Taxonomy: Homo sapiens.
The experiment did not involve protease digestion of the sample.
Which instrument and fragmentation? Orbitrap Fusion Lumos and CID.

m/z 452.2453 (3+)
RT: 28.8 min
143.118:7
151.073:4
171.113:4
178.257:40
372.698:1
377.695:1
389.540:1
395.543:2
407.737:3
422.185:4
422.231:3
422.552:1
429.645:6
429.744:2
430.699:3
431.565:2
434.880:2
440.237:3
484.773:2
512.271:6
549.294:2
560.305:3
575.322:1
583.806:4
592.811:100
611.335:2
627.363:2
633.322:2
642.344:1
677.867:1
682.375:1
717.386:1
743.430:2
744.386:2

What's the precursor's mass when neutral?
1353.714 Da; that is (m/z − 1.00728) times 3.

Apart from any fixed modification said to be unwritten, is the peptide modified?
No modifications to list.

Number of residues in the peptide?
A total of 13 residues.

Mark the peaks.
y4 at 512.27 | y5 +V at 611.34 | y6 +A at 682.38 | y9^2+ +GTK at 484.77 | y10^2+ +E at 549.29 | y11^2+ +S at 592.81 | y11^3+ at 395.54 | y12^2+ +V at 642.34 | b2 +AV at 171.11 | b8 at 744.39 | b8^2+ at 372.70 | b9^2+ +V at 422.23 | y11-H2O^2+ at 583.81 | a2 at 143.12 | precursor^2+ at 677.87

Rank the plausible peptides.
AVSEGTKAVTKYT
Confidence: almost certain